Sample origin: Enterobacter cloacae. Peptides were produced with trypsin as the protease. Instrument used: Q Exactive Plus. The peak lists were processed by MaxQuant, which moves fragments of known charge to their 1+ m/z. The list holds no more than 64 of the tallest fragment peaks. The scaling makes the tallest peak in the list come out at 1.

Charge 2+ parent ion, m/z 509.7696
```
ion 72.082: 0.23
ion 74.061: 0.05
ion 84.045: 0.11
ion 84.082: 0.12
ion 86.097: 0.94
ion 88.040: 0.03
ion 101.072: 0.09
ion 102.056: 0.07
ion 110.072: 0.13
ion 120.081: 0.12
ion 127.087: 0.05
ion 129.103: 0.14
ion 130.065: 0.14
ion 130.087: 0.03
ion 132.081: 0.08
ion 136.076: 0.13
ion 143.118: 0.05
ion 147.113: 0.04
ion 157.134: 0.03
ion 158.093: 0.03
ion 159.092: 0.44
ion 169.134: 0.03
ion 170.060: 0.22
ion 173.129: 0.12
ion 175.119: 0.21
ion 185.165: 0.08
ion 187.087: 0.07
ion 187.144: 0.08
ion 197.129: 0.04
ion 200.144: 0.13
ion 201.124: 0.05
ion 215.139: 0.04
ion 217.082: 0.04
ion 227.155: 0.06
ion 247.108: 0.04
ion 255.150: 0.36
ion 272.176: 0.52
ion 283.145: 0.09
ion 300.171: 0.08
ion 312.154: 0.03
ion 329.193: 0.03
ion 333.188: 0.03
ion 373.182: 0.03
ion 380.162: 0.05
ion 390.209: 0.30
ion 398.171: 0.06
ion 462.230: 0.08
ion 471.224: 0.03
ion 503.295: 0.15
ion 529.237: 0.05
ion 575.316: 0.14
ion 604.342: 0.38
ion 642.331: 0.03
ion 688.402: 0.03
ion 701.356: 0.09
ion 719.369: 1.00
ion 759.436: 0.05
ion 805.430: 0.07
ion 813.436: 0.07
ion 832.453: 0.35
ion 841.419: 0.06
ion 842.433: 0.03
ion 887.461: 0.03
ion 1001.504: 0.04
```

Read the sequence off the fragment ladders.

Neutral mass 1017.525 Da (precursor m/z 509.7696, 2+).

Starting from water plus a proton (19.018), the y series reads from the C-terminus:
y1 175.119: +156.101 = R
y3 333.188: +158.069 = possibly A + S, or G + T (order not shown)
y4 390.209: +57.021 = G
y5 503.295: +113.086 = L/I
y6 604.342: +101.047 = T
y7 719.369: +115.027 = D
y8 832.453: +113.084 = L/I
Interval from the last y ion to the full peptide (MH+): 186.08 = W

Result: WLDTLG<158.069>R, incomplete where a mass is shown. Read L as L or I.

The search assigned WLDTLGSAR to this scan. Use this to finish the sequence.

Gap 158.069 -> SA (158.069)
The peptide's calculated mass is 1017.524 Da.

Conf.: 0.90
Competing matches: WLDTIGSAR [0.10]
Peak identities, taking the likeliest candidate: 175.119 -> y1, 333.188 -> y3, 390.209 -> y4, 503.295 -> y5, 604.342 -> y6, 719.369 -> y7, 832.453 -> y8, 300.171 -> b2, 158.093 -> y1-NH3, 373.182 -> y4-NH3, 701.356 -> y7-H2O, 272.176 -> a2, 187.144 -> int TL-CO, 197.129 -> int TL-H2O, 215.139 -> int TL, 217.082 -> int DT, 74.061 -> imm. T, 86.097 -> imm. L/I, 88.040 -> imm. D, 159.092 -> imm. W